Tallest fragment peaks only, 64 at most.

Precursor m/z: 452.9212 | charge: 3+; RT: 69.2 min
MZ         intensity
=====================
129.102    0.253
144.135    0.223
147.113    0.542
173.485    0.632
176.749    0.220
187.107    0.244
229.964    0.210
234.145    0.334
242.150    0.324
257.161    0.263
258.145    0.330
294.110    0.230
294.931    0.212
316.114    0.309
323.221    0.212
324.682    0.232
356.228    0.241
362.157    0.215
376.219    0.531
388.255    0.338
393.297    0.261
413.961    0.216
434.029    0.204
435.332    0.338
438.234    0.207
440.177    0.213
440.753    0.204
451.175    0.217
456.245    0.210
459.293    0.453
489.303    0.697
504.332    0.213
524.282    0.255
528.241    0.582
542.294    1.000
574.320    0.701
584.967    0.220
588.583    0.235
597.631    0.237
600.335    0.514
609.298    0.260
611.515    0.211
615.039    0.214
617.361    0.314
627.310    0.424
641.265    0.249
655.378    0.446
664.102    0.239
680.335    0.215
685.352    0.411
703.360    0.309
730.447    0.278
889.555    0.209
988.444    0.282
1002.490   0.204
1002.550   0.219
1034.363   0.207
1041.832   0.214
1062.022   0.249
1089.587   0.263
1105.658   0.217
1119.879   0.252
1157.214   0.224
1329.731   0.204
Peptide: NPSTGAVLQIAASK
Probability correct: 99%
Mods: none; Calculated monoisotopic mass: 1355.7409 Da; Explained intensity: 25%; Cleavages seen: 7 of 13; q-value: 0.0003; From protein: Uncharacterized protein (CHLRE_06g285401v5, A0A2K3DPX1); Organism: Chlamydomonas reinhardtii; Observed mass: 1355.742 Da; Stretches of unproven order: N1-A6
Fragment matches: y1 (147.11); y2 (234.15); y4 (376.22); y5 (489.30); y6 (617.36); y7 (730.45); b6 (528.24); b7 (627.31); y1-H2O (129.10); y6-NH3 (600.34); b5-NH3 (440.18); b7-H2O (609.30)
Probably co-isolated: NKLEGLEDALQK, 3+, precursor 453.25. Ions: b3 (356.23); y3 (388.26); y4 (459.29); b5 (542.29); y5 (574.32); b6 (655.38); y6 (703.36)

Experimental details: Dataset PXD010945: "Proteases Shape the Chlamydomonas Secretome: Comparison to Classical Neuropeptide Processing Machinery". Organism: Chlamydomonas reinhardtii. Digest: trypsin. The experiment used Orbitrap Fusion as its mass spectrometer.